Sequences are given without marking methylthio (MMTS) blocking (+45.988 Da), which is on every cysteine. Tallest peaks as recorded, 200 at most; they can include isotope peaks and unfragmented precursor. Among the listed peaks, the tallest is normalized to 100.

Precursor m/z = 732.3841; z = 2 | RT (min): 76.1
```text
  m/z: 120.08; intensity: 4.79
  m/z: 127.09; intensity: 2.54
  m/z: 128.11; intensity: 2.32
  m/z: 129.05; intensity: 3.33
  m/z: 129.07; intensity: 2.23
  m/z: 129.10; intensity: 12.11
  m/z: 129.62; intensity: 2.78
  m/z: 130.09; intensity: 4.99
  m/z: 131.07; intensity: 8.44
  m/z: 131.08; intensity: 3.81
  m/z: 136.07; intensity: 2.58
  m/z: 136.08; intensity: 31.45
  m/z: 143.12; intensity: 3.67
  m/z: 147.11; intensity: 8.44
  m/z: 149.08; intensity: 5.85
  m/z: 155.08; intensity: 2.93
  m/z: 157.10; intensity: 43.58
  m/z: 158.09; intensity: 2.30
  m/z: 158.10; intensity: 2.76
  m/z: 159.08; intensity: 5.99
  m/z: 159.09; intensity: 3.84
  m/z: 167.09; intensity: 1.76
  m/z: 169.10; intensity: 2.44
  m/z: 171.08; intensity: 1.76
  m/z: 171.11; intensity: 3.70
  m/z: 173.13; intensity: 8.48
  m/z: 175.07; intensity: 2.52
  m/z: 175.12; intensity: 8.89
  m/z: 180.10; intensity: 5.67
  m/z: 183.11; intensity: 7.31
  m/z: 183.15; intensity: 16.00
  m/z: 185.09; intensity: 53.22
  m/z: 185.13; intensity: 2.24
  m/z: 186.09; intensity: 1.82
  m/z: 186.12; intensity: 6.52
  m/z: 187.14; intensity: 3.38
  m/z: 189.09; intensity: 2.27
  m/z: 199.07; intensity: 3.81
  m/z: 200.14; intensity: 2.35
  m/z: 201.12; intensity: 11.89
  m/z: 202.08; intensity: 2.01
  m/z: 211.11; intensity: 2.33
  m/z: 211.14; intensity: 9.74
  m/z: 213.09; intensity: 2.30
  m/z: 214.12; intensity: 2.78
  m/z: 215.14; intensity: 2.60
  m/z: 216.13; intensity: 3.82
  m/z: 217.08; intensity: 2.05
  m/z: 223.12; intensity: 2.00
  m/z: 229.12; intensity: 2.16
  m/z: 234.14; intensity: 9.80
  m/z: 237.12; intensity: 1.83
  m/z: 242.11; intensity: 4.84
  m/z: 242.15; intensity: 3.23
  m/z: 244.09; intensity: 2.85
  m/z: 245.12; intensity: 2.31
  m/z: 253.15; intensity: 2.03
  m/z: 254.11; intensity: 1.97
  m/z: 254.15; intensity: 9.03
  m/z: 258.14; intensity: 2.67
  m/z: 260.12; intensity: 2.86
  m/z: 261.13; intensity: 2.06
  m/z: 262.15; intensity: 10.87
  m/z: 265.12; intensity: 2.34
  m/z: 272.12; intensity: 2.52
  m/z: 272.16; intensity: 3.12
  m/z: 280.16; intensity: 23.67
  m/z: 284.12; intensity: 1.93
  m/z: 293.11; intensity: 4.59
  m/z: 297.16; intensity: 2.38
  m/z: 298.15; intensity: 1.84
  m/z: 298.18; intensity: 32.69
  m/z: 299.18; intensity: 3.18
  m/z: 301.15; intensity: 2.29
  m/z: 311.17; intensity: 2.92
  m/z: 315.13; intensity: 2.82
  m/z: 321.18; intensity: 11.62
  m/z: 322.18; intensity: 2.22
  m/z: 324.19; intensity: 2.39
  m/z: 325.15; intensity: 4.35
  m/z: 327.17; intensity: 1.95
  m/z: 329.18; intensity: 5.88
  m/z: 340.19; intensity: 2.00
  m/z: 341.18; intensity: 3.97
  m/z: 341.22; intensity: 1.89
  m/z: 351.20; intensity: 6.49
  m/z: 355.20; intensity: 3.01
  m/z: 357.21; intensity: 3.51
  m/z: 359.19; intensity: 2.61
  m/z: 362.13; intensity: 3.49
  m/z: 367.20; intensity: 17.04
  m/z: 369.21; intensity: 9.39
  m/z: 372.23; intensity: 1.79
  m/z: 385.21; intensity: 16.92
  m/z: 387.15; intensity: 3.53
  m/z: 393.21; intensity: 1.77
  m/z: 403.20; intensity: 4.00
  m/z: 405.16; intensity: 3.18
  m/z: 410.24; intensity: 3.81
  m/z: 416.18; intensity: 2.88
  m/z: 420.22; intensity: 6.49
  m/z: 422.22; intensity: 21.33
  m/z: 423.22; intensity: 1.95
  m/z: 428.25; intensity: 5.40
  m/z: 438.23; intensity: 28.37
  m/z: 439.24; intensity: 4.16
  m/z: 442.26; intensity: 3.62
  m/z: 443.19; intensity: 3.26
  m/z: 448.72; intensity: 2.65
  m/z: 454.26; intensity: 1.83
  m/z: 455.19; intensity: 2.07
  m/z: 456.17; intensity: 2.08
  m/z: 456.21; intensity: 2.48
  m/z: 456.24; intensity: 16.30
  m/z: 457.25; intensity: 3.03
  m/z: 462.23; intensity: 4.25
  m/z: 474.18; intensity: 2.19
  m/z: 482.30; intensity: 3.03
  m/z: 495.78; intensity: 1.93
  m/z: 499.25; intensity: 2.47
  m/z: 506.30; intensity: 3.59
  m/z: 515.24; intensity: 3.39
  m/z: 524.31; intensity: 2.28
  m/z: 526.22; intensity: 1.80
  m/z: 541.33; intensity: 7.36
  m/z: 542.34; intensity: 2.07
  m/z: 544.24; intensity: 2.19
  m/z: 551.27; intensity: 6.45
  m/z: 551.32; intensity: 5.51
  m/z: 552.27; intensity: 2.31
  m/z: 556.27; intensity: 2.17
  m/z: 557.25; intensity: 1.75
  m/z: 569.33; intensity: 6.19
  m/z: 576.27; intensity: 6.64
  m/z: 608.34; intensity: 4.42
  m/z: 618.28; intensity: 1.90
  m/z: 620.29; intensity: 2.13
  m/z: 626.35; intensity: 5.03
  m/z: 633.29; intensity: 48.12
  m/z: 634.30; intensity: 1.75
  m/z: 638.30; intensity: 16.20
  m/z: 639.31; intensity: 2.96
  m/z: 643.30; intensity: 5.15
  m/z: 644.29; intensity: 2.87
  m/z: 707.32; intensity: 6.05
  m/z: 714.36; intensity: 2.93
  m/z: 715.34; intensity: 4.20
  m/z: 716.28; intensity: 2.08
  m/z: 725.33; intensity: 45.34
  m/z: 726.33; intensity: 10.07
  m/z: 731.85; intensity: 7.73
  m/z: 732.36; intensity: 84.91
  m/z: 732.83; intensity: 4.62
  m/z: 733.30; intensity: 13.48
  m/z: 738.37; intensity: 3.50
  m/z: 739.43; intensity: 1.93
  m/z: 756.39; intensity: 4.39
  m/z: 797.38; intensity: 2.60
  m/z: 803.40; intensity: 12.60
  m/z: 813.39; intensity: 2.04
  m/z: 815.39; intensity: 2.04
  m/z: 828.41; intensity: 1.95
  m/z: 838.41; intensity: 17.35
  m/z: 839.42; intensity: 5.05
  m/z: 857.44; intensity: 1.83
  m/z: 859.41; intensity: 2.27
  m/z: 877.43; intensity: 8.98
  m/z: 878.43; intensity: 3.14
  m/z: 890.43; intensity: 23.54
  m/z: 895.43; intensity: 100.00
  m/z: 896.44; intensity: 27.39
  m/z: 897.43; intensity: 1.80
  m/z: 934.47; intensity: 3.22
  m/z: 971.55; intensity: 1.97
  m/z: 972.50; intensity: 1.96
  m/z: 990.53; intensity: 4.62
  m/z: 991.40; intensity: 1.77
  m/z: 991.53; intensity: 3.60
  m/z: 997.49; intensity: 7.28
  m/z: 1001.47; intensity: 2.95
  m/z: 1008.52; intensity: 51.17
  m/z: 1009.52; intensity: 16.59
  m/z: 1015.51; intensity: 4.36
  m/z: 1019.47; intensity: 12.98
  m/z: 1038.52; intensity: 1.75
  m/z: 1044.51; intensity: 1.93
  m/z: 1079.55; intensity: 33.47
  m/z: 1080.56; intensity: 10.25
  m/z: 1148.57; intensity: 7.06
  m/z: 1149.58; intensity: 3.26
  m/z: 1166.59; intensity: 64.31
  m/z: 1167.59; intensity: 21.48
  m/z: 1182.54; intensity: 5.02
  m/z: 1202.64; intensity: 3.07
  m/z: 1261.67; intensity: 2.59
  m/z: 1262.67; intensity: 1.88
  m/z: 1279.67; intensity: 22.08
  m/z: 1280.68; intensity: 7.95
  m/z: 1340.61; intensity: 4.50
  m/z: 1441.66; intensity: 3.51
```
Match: SPLSALGISSETSSK, 99%
Modifications: none; Monoisotopic mass: 1462.7515 Da; Precursor mass error: +1.5 ppm; Backbone bonds with an ion: 13 of 14; Protein match: Uncharacterized protein (AXG93_1823s1020, A0A176VWK6); Position in protein: 899-913; Species: Marchantia polymorpha; Observed mass: 1462.754 Da; Stretches of unproven order: S1-P2
Ion assignments:
- 895.43: y9
- 1166.59: y12
- 185.09: b2
- 1008.52: y10
- 725.33: y7
- 157.10: a2
- 1079.55: y11
- 298.18: b3
- 438.23: b5-H2O
- 896.44: y9 isotope
- 280.16: b3-H2O
- 1279.67: y13
- 1167.59: y12 isotope
- 422.22: y4
- 838.41: y8
- 367.20: b4-H2O
- 385.21: b4
- 1009.52: y10 isotope
- 456.24: b5
- 638.30: y6
- 183.15: internal-PL-CO
- 129.10: y1-H2O
- 201.12: internal-LS
- 321.18: y3
- 1080.56: y11 isotope
- 726.33: y7 isotope
- 234.14: y2
- 211.14: internal-PL
- 369.21: internal-PLSA
- 254.15: internal-LSA-H2O
- 877.43: y9-H2O
- 173.13: internal-LS-CO
- 147.11: y1
- 1280.68: y13 isotope
- 541.33: a6
- 183.11: internal-LS-H2O
- 1148.57: y12-H2O
- 551.27: y5
- 569.33: b6
- 707.32: y7-H2O
- 159.08: internal-SA
- 329.18: internal-SALG
- 551.32: b6-H2O
- 428.25: a5
- 839.42: y8 isotope
- 626.35: b7
- 130.09: y1-NH3
- 608.34: b7-H2O
- 439.24: b5-H2O isotope
- 216.13: y2-H2O
- 131.08: internal-SA-CO
- 199.07: internal-SE-H2O
- 171.11: internal-LG
- 143.12: internal-LG-CO
- 357.21: a4
- 1149.58: y12-H2O isotope
- 242.15: internal-ALG
- 299.18: b3 isotope
- 405.16: internal-SSET
- 878.43: y9-H2O isotope
- 272.16: internal-LSA
- 482.30: internal-PLSAL
- 457.25: b5 isotope
- 639.31: y6 isotope
- 158.10: a2 isotope
- 258.14: internal-GIS
- 1261.67: y13-H2O
- 175.07: internal-SS
- 552.27: y5 isotope
- 189.09: internal-TS
- 185.13: internal-AL
- 322.18: y3 isotope
- 620.29: y6-H2O
- 542.34: a6 isotope
- 217.08: internal-SE
- 423.22: y4 isotope
- 739.43: b8
- 1262.67: y13-H2O isotope
- 171.08: internal-TS-H2O

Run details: The sample was taken from Marchantia polymorpha. Proteins were subjected to digestion with trypsin. Mass spectrometer: Orbitrap Exploris 480. Fragmentation method: HCD.